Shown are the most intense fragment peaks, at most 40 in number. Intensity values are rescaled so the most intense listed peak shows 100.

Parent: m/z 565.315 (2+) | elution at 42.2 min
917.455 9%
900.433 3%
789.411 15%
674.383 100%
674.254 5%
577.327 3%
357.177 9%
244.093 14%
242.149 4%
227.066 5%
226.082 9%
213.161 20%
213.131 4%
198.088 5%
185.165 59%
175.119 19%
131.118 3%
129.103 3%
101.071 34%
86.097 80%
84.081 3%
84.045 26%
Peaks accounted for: 84.045 -> Imm-Q-NH3 | 86.097 -> Imm-L/I | 101.071 -> Imm-Q | 175.119 -> y1 | 185.165 -> a2 | 213.161 -> b2 | 242.149 -> int LQ | 244.093 -> int QD | 357.177 -> int LQD | 577.327 -> y5 | 674.383 -> y6 | 789.411 -> y7 | 900.433 -> y8-NH3 | 917.455 -> y8
Proposed peptide: VLQDPSTTLR (confidence 0.99)
Modified residues: none
Theoretical neutral mass: 1128.6139 Da
Share of listed intensity explained: 91%
Backbone bonds with an ion: 5 of 9
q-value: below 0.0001
Precursor neutral mass: 1128.615 Da
Order not fixed by the main ion series: V1-L2, S6-L9

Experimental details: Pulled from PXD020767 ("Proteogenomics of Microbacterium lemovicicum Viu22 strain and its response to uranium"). Organism(s): Microbacterium sp. LEw-1055. Experimental condition: strain: Viu22. Protease for the digest: trypsin. The instrument was Q Exactive HF.